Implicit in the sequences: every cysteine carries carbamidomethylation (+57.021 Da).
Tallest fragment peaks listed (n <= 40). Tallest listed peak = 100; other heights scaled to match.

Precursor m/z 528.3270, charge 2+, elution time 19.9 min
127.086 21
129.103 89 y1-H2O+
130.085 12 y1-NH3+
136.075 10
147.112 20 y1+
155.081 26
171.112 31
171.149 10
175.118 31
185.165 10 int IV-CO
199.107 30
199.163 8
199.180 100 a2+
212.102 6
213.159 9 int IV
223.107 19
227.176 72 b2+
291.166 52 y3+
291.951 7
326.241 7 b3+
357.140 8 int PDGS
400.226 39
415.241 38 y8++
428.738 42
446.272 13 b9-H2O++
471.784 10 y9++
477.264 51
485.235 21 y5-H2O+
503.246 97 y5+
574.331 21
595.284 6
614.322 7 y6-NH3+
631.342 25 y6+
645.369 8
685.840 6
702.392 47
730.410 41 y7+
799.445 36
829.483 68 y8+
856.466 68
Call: LIVVKPDGSK 0.99
Modified residues: none
Calculated monoisotopic mass: 1054.6386 Da
Intensity explained: 57%
Source protein: Lamin-like protein (lmnB, Q54HI5)
Residues: 620-629
Taxon: Dictyostelium discoideum
Precursor neutral mass: 1054.639 Da
Residues whose order the peaks leave open: P6-D7, G8-S9
Likely interfering peptide: TPGPGAQSALR (2+), giving y1+ 175.118, b2+ 199.107, y5+ 574.331, y6+ 645.369, y7+ 702.392, y8+ 799.445, y9+ 856.466

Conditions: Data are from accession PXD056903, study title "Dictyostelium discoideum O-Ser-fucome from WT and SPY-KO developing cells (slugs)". Material from Dictyostelium discoideum was analysed. O-fucosylated proteins of Dictyostelium discoideum slugs were captured by immunoprecipitation with anti-O-Ser-fucose antibodies. Wild-type AX3 was compared with a spy knockout lacking the O-fucosyltransferase, using three biological replicates with three technical replicates each. The sample: strain: AX3; genotype: wild type; treatment: immunoprecipitation with anti-O-Ser-fucose antibody; extract: anti-FOS immunoprecipitate. Proteins were cut into peptides with trypsin. Fragmentation was carried out by HCD, with Q Exactive Plus as the instrument.